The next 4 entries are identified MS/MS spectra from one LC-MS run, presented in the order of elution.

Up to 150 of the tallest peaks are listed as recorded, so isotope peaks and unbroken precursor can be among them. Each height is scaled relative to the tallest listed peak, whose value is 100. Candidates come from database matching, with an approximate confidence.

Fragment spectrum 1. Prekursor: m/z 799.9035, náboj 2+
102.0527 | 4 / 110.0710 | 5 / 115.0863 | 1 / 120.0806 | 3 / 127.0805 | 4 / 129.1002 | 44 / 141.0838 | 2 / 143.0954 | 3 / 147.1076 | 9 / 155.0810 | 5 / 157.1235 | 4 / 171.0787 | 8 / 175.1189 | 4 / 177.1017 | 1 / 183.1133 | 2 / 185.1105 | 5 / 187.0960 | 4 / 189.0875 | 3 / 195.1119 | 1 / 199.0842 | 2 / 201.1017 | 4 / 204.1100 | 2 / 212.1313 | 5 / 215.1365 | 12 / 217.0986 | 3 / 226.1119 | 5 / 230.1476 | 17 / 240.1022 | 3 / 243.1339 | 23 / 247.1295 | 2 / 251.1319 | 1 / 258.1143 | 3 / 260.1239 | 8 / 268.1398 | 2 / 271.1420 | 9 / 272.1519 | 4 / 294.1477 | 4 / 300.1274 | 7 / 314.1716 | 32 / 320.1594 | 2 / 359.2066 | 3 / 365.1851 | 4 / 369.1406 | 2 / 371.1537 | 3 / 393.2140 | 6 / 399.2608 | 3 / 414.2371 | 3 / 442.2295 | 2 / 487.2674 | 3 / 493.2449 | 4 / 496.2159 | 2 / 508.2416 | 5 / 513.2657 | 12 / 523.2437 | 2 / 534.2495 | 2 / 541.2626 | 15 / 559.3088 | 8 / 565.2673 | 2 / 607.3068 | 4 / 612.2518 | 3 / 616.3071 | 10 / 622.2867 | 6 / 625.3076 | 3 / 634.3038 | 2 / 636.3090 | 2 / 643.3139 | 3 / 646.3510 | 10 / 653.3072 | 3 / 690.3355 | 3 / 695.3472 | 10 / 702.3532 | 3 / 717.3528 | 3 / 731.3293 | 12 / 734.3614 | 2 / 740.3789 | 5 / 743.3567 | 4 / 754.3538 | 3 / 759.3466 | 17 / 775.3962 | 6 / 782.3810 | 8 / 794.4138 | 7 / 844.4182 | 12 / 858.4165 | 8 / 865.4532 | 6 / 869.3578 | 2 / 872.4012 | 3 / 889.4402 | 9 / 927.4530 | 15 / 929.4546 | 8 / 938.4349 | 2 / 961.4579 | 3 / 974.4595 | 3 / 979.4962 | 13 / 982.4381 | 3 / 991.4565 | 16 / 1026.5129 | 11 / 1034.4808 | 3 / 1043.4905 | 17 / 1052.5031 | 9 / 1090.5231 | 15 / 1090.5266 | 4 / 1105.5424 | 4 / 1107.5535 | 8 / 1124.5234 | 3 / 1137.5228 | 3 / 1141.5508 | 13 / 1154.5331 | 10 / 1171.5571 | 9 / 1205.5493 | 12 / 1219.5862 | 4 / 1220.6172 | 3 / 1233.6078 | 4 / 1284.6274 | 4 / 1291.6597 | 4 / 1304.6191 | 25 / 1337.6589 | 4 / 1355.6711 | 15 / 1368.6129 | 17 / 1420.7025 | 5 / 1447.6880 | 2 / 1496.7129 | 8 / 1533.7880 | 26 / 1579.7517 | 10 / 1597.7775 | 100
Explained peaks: 110.0710 Imm-H | 215.1365 a2 | 230.1476 y2-CH4SO | 243.1339 b2 | 294.1477 y2 | 314.1716 b3 | 365.1851 y3 | 442.2295 int(EALQ) | 493.2449 y4 | 622.2867 y5 | 634.3038 y11-NH3²⁺ | 695.3472 y6-CH4SO | 717.3528 b13-H2O²⁺ | 759.3466 y6 | 794.4138 y7-CH4SO | 858.4165 y7 | 865.4532 y8-CH4SO | 929.4546 y8 | 979.4962 y9-CH4SO | 1043.4905 y9 | 1107.5535 y10-CH4SO | 1154.5331 y10-NH3 | 1171.5571 y10 | 1233.6078 b11 | 1284.6274 y11 | 1337.6589 y12-H2O | 1355.6711 y12
Proposed sequence: IEALQNAVHEQAM(+15.99)K isolated at M+1 (prob. 0.99)
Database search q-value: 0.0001 | Stretches of unproven order: I1-E2, M13-K14

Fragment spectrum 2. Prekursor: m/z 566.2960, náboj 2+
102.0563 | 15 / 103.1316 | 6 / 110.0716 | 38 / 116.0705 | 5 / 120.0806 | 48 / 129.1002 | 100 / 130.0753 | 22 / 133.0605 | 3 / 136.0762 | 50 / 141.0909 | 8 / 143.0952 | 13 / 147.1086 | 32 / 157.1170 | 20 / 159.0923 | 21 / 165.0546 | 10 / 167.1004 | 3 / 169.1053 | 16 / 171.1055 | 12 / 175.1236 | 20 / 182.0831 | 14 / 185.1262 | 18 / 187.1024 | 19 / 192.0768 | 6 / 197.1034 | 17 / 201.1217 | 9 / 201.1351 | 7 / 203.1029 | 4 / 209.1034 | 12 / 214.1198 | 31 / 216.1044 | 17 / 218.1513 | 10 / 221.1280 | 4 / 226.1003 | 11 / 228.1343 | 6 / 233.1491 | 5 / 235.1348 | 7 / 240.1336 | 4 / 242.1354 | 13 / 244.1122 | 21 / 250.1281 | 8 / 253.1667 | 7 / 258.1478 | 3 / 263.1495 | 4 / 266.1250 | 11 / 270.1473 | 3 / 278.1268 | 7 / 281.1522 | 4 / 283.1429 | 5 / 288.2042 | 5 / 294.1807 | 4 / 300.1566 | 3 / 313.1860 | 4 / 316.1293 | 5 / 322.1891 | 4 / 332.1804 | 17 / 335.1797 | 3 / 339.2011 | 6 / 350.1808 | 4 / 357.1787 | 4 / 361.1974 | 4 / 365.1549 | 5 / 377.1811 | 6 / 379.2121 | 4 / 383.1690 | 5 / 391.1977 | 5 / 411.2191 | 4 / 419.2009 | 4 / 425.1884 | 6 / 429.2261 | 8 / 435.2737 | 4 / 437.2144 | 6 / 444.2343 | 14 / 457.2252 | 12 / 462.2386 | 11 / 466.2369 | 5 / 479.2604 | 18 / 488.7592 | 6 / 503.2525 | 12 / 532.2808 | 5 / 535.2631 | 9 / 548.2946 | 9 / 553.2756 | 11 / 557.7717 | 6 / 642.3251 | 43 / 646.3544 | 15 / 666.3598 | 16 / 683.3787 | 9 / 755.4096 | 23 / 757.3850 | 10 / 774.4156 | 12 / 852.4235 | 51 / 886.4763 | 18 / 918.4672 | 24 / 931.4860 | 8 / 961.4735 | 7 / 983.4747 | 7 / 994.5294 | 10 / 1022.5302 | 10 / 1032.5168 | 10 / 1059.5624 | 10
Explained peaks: 120.0806 Imm-F | 136.0762 Imm-Y | 201.1217 y2-NH3 | 214.1198 b2 | 218.1513 y2 | 240.1336 y4²⁺ | 377.1811 b3 | 391.1977 int(NYI) | 462.2386 y4-NH3 | 479.2604 y4 | 557.7717 precursor-NH3²⁺ | 642.3251 y5 | 755.4096 y6 | 918.4672 y7 | 1032.5168 y8
Proposed sequence: VNYIYFNAK (prob. 0.99)
Mass error: +1.2 ppm | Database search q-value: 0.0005 | Stretches of unproven order: F6-N7, A8-K9

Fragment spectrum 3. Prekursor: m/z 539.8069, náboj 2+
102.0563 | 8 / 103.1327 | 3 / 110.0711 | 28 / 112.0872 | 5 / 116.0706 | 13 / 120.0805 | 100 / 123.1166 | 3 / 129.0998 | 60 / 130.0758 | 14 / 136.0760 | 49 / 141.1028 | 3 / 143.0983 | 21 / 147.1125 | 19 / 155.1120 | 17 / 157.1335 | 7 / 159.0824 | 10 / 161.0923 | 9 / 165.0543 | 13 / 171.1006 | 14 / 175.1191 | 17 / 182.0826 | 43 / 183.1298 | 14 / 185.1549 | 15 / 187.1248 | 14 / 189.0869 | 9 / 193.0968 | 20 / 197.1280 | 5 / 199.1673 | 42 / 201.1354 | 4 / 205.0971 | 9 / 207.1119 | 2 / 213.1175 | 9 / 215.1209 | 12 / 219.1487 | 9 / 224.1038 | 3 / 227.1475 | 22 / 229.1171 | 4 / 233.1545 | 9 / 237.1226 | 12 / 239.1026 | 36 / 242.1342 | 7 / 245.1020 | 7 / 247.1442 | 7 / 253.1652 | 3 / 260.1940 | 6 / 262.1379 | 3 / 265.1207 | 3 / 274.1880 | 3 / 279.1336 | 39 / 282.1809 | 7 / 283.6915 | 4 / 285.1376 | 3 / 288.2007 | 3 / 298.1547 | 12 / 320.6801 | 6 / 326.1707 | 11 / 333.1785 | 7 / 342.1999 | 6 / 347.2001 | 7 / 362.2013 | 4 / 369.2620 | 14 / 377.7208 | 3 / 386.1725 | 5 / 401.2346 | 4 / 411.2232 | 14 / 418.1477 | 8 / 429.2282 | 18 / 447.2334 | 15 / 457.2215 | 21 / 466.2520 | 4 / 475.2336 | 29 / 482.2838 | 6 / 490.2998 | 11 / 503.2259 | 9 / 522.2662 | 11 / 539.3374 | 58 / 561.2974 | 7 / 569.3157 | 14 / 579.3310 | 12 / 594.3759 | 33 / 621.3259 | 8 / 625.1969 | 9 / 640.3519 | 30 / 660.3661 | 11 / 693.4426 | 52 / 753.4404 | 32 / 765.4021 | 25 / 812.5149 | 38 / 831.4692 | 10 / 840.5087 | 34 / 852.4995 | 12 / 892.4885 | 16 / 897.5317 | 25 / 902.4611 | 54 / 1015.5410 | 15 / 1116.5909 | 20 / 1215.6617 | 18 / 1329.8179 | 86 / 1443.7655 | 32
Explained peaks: 112.0872 Imm-R-NH3 | 120.0805 Imm-F | 136.0760 Imm-Y | 182.0826 y1 | 239.1026 y2 | 369.2620 b3 | 386.1725 y3 | 594.3759 b5 | 693.4426 b6 | 812.5149 a7 | 840.5087 b7 | 897.5317 b8
Proposed sequence: LVRPQVFGY (prob. 0.98)
Mass error: +2.0 ppm | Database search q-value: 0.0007 | Stretches of unproven order: L1-R3, P4-Q5

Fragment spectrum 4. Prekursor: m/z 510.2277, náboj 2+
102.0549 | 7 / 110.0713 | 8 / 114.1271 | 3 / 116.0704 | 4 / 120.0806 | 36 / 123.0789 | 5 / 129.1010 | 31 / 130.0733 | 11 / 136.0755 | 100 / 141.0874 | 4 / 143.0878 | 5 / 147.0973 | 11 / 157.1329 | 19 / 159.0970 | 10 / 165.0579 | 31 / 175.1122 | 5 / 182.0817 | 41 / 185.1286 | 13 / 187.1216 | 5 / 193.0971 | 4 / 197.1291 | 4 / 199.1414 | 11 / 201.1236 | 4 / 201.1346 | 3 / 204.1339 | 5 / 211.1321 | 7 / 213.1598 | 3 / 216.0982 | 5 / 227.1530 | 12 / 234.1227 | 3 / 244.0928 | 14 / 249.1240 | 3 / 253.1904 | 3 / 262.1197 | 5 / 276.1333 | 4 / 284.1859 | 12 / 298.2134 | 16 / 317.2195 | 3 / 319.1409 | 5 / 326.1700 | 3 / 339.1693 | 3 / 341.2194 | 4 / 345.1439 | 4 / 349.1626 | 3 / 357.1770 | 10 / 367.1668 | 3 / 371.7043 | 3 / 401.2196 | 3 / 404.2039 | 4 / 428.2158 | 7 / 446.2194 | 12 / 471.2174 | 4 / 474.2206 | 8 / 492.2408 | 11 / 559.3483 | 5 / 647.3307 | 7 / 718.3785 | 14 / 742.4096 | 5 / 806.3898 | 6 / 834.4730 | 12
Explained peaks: 102.0549 Imm-E | 120.0806 Imm-F | 136.0755 Imm-Y | 182.0817 y1 | 216.0982 a2 | 244.0928 b2 | 319.1409 int(NFG) | 339.1693 b3-H2O | 345.1439 y2 | 357.1770 b3 | 471.2174 b4
Proposed sequence: NEINFGYY (prob. 0.98)
Mass error: +1.2 ppm | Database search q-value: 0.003 | Stretches of unproven order: N1-E2, F5-G6

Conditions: Proteins were cut into peptides with trypsin.